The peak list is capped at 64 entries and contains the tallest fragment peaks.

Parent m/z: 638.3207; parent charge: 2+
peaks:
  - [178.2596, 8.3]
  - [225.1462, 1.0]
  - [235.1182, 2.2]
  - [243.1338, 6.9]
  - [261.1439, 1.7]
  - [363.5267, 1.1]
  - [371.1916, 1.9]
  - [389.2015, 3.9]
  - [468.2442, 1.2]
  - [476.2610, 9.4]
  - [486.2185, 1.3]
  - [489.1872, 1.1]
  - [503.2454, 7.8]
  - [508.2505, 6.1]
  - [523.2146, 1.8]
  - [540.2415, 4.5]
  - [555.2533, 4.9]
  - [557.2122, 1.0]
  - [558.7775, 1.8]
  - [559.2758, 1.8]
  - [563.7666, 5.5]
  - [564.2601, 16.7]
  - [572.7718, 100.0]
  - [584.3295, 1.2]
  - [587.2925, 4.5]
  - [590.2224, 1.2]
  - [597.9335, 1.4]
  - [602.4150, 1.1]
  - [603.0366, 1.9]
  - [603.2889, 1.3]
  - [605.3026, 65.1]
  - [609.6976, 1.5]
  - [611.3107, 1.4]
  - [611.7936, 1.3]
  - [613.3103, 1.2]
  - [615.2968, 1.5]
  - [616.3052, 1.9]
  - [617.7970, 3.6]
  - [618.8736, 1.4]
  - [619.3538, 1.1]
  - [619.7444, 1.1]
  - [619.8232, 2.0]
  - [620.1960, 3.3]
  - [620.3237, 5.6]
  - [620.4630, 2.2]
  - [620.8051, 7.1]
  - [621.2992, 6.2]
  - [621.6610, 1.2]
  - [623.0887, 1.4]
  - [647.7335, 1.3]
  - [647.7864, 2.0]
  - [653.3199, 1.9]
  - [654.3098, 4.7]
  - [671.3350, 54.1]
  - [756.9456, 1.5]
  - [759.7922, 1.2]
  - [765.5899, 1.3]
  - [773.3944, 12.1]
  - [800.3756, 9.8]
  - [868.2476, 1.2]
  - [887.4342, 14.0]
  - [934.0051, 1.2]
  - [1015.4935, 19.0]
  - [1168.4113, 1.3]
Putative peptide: HPQIEPANQEL
Confidence in the match: very strong
Modifications: none
Formula: C55H86N16O19
Monoisotopic mass: 1274.6255 Da
Precursor mass error: +1.0 ppm
Backbone bonds with an ion: 7 of 10
Species: Homo sapiens
Measured neutral mass: 1274.627 Da
Fragment annotation: 235.1182 (b2), 243.1338 (y2-H2O), 261.1439 (y2), 371.1916 (y3-H2O), 389.2015 (y3), 468.2442 (int. PQIE), 476.2610 (b4), 486.2185 (y4-NH3), 503.2454 (y4), 508.2505 (b9^2), 540.2415 (int. PANQE), 563.7666 (b10-H2O^2), 564.2601 (b10-NH3^2), 572.7718 (b10^2), 587.2925 (b5-H2O), 605.3026 (b5), 653.3199 (y6-H2O), 654.3098 (y6-NH3), 671.3350 (y6), 773.3944 (b7), 800.3756 (y7), 887.4342 (b8), 1015.4935 (b9)

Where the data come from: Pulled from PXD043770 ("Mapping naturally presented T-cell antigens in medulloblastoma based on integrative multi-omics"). Species of origin: Homo sapiens. The sample: material: brain tumor tissue; clinical group: medulloblastoma; extract: HLA class I immunoprecipitation (W6/32). No protease was used to prepare these peptides. Instrument used: Orbitrap Fusion Lumos. Fragmentation used: CID.